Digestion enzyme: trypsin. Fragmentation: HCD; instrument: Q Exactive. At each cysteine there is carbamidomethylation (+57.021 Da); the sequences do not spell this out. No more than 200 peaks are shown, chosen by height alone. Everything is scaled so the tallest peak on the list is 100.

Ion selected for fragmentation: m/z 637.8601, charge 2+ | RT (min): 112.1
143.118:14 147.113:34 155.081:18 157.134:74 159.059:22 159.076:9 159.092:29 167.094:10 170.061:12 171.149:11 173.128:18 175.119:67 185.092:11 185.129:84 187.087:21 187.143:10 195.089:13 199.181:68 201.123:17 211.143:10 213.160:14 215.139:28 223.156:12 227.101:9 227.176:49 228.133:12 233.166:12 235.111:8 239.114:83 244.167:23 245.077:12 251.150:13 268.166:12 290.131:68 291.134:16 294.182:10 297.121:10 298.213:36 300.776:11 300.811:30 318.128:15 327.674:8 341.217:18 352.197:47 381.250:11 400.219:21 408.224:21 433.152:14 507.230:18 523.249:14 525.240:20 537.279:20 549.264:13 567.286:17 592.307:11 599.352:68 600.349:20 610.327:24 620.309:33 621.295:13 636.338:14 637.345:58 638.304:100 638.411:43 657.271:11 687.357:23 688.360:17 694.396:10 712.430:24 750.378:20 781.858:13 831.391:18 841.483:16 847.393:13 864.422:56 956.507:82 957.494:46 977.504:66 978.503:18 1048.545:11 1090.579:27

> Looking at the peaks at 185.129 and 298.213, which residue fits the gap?
The separation is 113.084, consistent with leucine or isoleucine (L/I) at residue mass 113.084.

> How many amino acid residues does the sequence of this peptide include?
11 residues.

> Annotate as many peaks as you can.
147.113  y1
294.182  y2
408.224  y3
523.249  y4
750.378  y6
864.422  y7
977.504  y8
185.129  b2
298.213  b3
847.393  y7-NH3
157.134  a2
341.217  int(ILN)
978.503  y8 M+1

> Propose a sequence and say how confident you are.
ALILNNLDNFK, 99%
Likely interfering peptide: MWDELPEVVR, 2+, precursor 637.32. Ions: y1 175.119, b2 318.128, b3 433.152, y5 599.352, y7 841.483, y8 956.507